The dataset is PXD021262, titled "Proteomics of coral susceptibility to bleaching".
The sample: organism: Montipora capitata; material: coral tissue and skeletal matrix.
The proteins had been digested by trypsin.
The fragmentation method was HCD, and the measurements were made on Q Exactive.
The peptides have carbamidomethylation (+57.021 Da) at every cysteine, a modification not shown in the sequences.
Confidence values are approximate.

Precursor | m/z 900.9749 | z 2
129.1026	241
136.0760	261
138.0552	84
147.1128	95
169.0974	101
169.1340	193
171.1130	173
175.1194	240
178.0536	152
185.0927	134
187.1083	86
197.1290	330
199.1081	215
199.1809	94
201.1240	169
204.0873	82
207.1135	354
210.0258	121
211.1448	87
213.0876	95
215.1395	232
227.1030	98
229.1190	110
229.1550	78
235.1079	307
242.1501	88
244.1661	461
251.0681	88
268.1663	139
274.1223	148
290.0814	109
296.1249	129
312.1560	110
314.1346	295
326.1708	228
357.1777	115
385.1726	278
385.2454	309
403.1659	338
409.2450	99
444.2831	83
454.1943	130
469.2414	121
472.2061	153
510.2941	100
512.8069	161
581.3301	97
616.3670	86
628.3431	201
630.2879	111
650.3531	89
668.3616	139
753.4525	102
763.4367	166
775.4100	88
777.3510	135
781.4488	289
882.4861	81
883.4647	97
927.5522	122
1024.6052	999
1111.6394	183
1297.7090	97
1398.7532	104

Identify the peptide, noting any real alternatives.
SFAPTDASPPTLTASLPK [very high]

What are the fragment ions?
y1-H2O at 129.1026; y1 at 147.1128; a2 at 207.1135; b2 at 235.1079; y2 at 244.1661; int(PTD-H2O) at 296.1249; int(PTD) at 314.1346; int(APTD) at 385.1726; int(PPTL) at 409.2450; y4 at 444.2831; int(PTDAS) at 472.2061; int(PPTLT) at 510.2941; y10++ at 512.8069; int(PPTLTA) at 581.3301; y6 at 616.3670; y16-NH3++ at 775.4100; b8 at 777.3510; y9 at 927.5522; y10 at 1024.6052; y11 at 1111.6394; y13 at 1297.7090; y14 at 1398.7532

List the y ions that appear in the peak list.
y1, y2, y4, y6, y9, y10, y11, y13 and y14.

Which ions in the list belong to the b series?
b2 and b8.

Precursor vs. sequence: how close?
The mass error is +2.6 ppm, as the calculated m/z is 900.9725.